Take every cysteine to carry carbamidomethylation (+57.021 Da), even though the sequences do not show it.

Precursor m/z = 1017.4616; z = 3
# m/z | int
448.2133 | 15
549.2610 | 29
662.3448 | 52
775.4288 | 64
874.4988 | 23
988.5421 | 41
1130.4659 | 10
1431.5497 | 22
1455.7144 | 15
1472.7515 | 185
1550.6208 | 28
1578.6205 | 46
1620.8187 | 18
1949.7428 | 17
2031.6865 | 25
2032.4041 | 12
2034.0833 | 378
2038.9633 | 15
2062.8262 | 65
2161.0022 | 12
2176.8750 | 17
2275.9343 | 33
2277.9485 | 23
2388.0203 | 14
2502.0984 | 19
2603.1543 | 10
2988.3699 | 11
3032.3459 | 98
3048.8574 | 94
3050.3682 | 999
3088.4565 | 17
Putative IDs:
1. VDYDFSYHQM[Oxidation]EFPCNINVLITSEGR: strong, 90%
Error: +1.4 ppm
Explained intensity: 70%
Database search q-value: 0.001
From protein: Mini-chromosome maintenance complex-binding protein (Mcmbp, Q8R3C0)
Position in protein: 488-512
Precursor neutral mass: 3049.363 Da
Order not shown by the fragments: V1-Y7, H8-E11, P13-N15, S22-R25
Marked peaks: y(4) 448.2133, y(5) 549.2610, y(6) 662.3448, y(7) 775.4288, y(8) 874.4988, y(9) 988.5421, y(13) 1472.7515, y(18) 2161.0022, b(11) 1431.5497, b(12) 1578.6205, b(15) 1949.7428, b(16) 2062.8262, b(17) 2176.8750, b(18) 2275.9343, b(20) 2502.0984, b(21) 2603.1543, y(13)-NH3 1455.7144, a(12) 1550.6208, parent 3050.3682

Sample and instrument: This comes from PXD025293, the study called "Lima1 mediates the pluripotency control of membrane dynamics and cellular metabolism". The sample originates from Mus musculus. Sample conditions: treatment: proximity-dependent biotinylation of Lima1 interactors; extract: anti-biotin antibody enrichment of biotinylated peptides. The sample was digested using trypsin. The instrument was timsTOF Pro. The software merged each recognised isotope cluster into one peak at charge 1.